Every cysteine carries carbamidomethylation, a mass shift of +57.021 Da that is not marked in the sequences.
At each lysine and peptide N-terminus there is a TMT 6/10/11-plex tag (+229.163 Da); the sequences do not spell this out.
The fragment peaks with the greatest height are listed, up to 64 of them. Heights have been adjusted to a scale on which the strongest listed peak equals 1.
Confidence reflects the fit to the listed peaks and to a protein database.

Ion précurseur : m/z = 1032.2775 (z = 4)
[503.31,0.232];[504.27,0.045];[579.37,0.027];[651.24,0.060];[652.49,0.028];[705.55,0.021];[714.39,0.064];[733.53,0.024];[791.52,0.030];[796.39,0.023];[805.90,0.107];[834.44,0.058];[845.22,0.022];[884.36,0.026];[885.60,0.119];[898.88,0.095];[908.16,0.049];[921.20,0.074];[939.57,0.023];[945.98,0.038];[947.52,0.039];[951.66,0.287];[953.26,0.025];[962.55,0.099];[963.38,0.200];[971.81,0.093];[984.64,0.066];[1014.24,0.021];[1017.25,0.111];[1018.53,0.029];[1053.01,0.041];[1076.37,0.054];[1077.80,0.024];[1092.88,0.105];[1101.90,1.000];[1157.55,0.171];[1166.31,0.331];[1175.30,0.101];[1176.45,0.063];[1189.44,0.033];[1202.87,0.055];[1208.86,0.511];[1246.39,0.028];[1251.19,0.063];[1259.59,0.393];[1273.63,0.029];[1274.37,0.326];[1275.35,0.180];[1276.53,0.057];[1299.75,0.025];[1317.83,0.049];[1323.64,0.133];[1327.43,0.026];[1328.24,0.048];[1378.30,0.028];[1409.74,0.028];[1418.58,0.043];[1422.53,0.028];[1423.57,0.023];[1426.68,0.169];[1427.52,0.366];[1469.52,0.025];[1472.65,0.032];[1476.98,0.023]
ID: TGDPNMGDSAVPTHWEPYTTENSGYLEITKK
How sure: confident
Mods: only the fixed ones | Chemical formula: C174[13C]12H284N41[15N]3O59S | Theoretical neutral mass: 4125.0610 Da | Matched intensity: 67% | Bond coverage: 15 of 30
Peaks accounted for: {"y15^2+": 1101.90, "y28^3+": 1208.86, "y17^2+": 1259.59, "y16^2+": 1166.31, "b11": 1274.37, "y20^3+": 951.66, "b3": 503.31, "b16^2+": 963.38, "b11 iso1": 1275.35, "y20^2+": 1426.68, "y18^3+": 885.60, "b8": 1017.25, "b10": 1175.30, "b15^2+": 898.88, "y13^2+": 971.81, "b5": 714.39, "b10 iso1": 1176.45, "y3": 834.44, "b3 iso1": 504.27, "y4": 947.52, "b13": 1472.65, "y8": 1409.74, "y18^2+": 1327.43, "y2": 733.53, "b6": 845.22}

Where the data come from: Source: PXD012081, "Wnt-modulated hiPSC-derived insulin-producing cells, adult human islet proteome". Organism of origin: Homo sapiens. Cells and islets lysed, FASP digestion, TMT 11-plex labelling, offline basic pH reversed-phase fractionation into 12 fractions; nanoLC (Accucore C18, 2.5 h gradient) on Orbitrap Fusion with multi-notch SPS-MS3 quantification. The peptides come from proteins digested with trypsin. Which instrument and fragmentation? Orbitrap Fusion and CID. Fragment m/z values are accurate only to about 0.5.